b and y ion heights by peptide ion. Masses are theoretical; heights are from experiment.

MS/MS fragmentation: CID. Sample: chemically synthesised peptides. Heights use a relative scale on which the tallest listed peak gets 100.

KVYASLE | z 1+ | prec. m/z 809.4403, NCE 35
261.14 2 y2
348.18 3 y3
391.23 8 b3
419.21 1 y4
462.27 23 b4
549.30 21 b5
582.28 19 y5
662.39 100 b6
681.35 7 y6

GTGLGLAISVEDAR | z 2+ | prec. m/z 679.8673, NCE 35
246.16 30 y2
329.18 6 b4
361.18 14 y3
386.20 3 b5
490.23 28 y4
499.29 11 b6
515.78 2 y10(2+)
570.32 13 b7
572.32 4 y11(2+)
589.29 33 y5
600.83 12 y12(2+)
651.36 9 y13(2+)
683.41 2 b8
770.44 11 b9
789.41 97 y7
860.45 100 y8
869.51 7 b10
973.53 18 y9
998.55 6 b11
1030.55 49 y10
1113.58 14 b12
1184.62 4 b13
1200.66 1 y12

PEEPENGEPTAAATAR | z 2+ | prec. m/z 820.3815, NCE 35
347.20 4 y3
356.15 22 b3
418.24 7 y4
453.20 2 b4
489.28 8 y5
560.32 5 y6
582.24 6 b5
642.81 38 y13(2+)
661.36 3 y7
696.28 7 b6
707.33 9 y14(2+)
753.30 2 b7
758.42 100 y8
771.86 1 y15(2+)
882.35 17 b8
887.46 10 y9
944.48 26 y10
1058.52 16 y11
1080.45 1 b10
1151.49 2 b11
1187.57 4 y12
1222.52 3 b12
1284.62 71 y13
1293.56 3 b13
1394.61 2 b14
1413.66 6 y14
1465.64 2 b15

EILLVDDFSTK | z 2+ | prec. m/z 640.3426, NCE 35
243.13 10 b2
248.16 1 y2
335.19 5 y3
356.22 13 b3
462.74 2 y8(2+)
469.30 16 b4
482.26 3 y4
519.28 13 y9(2+)
568.37 17 b5
597.29 8 y5
683.40 2 b6
712.31 93 y6
798.42 2 b7
811.38 100 y7
924.47 33 y8
945.49 3 b8
1032.52 2 b9
1037.55 26 y9

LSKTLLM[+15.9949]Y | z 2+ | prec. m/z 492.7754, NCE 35
182.08 57 y1
201.12 14 b2
215.64 4 b4(2+)
329.22 67 b3
392.72 3 y6(2+)
402.24 73 b7(2+)
430.27 7 b4
436.23 4 y7(2+)
442.20 37 y3
543.35 30 b5
555.28 5 y4
656.33 68 y5
784.43 43 y6
803.47 100 b7
871.46 23 y7

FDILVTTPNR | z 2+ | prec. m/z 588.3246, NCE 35
175.12 2 y1
263.10 8 b2
376.19 36 b3
386.21 58 y3
457.28 16 y8(2+)
487.26 61 y4
489.27 52 b4
687.38 100 y6
689.39 37 b6
790.43 20 b7
800.46 49 y7
913.55 14 y8
1001.53 1 b9

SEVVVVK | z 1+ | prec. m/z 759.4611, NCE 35
217.08 5 b2
246.18 9 y2
316.15 39 b3
345.25 22 y3
415.22 81 b4
444.32 13 y4
514.29 100 b5
543.39 35 y5
613.36 34 b6
672.43 2 y6

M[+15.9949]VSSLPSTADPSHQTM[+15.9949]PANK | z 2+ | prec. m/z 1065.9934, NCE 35
334.14 5 b3
429.25 18 y4
534.26 10 b5
576.28 3 y5
677.33 5 y6
799.37 23 y15(2+)
805.39 5 y7
855.91 8 y16(2+)
890.43 3 b9
899.43 10 y17(2+)
935.92 3 b18(2+)
942.45 13 y8
992.94 10 b19(2+)
1005.46 46 b10
1126.53 100 y10
1241.56 13 y11
1312.59 8 y12
1326.60 5 b13
1413.64 5 y13
1454.66 3 b14
1555.71 3 b15
1597.73 51 y15
1702.74 13 b16

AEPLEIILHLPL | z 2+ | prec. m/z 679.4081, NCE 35
229.15 22 y2
342.24 14 y3
479.30 6 y4
508.79 7 b9(2+)
540.27 4 b5
565.33 6 b10(2+)
579.37 100 y10(2+)
592.38 4 y5
613.86 45 b11(2+)
653.35 7 b6
705.47 6 y6
766.43 4 b7
818.55 7 y7
879.52 10 b8
947.59 4 y8
1016.58 25 b9
1129.66 44 b10
1157.73 9 y10

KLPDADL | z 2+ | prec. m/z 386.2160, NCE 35
132.10 20 y1
242.19 34 b2
247.13 14 y2
318.17 2 y3
320.67 7 b6(2+)
339.24 4 b3
433.19 7 y4
454.27 4 b4
525.30 18 b5
530.25 50 y5
640.33 100 b6

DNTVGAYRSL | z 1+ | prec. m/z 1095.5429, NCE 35
666.36 1 y6
765.43 2 y7
866.47 3 y8
877.42 7 b8
964.45 4 b9
980.52 100 y9

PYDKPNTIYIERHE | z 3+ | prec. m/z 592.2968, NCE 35
221.11 2 y3(2+)
261.12 7 b2
285.12 4 y2
342.18 5 y5(2+)
358.17 2 b6(2+)
376.15 12 b3
408.70 5 b7(2+)
423.71 24 y6(2+)
441.22 11 y3
465.24 10 b8(2+)
480.25 5 y7(2+)
504.25 11 b4
530.77 4 y8(2+)
546.77 8 b9(2+)
570.26 46 y4
636.32 33 y10(2+)
667.83 3 b11(2+)
683.35 45 y5
700.37 34 y11(2+)
715.34 5 b6
745.89 17 b12(2+)
757.88 100 y12(2+)
814.41 24 b13(2+)
816.39 11 b7
839.42 53 y13(2+)
846.41 95 y6
929.47 10 b8
959.49 5 y7
1092.54 4 b9
1271.64 2 y10
1334.66 1 b11

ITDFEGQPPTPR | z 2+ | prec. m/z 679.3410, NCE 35
272.17 8 y2
330.17 3 b3
470.27 3 y4
477.23 3 b4
567.32 100 y5
572.28 3 y10(2+)
606.28 10 b5
622.80 2 y11(2+)
663.30 2 b6
695.38 4 y6
752.40 20 y7
791.36 60 b7
881.45 11 y8
888.41 2 b8
1028.52 4 y9
1086.51 12 b10
1143.54 7 y10

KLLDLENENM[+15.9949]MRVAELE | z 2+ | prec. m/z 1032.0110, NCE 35
470.30 30 b4
560.29 4 y5
583.38 9 b5
712.42 22 b6
716.39 26 y6
752.37 13 b12(2+)
797.37 4 y13(2+)
801.90 22 b13(2+)
826.47 9 b7
837.42 35 b14(2+)
847.43 22 y7
901.94 100 b15(2+)
911.42 4 y15(2+)
955.51 17 b8
958.48 74 b16(2+)
967.96 13 y16(2+)
994.47 13 y8
1108.51 26 y9
1216.59 4 b10
1237.56 13 y10
1347.63 9 b11
1351.60 30 y11
1480.64 17 y12
1503.73 4 b12
1593.72 35 y13
1708.75 9 y14
1821.84 4 y15